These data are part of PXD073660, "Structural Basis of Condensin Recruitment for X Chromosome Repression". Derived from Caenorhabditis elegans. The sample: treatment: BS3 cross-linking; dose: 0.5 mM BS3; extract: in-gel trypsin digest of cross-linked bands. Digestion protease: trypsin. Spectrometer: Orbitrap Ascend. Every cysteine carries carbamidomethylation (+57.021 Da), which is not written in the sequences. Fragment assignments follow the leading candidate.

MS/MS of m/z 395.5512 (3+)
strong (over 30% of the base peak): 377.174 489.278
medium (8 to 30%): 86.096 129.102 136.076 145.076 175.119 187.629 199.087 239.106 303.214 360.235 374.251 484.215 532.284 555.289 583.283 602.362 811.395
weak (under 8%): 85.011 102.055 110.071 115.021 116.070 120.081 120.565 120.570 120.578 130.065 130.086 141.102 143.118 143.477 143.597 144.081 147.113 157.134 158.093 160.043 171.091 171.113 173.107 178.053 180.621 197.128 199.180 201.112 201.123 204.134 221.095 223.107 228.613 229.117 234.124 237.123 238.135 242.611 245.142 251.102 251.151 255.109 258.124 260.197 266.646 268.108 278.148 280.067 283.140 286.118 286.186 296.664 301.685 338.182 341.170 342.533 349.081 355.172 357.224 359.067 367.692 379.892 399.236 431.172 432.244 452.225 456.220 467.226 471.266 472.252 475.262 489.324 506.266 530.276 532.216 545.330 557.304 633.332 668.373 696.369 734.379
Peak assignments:
175.119  y1+
489.278  y4+
245.142  y4++
602.362  y5+
301.685  y5++
286.118  b2+
484.215  b4+
583.283  b5+
696.369  b6+
158.093  y1-NH3+
471.266  y4-H2O+
472.252  y4-NH3+
268.108  b2-H2O+
258.124  a2+
86.096  imm. L/I
102.055  imm. E
Peptide call: (+26)-CVPTVIKEGR
Posterior probability: 35%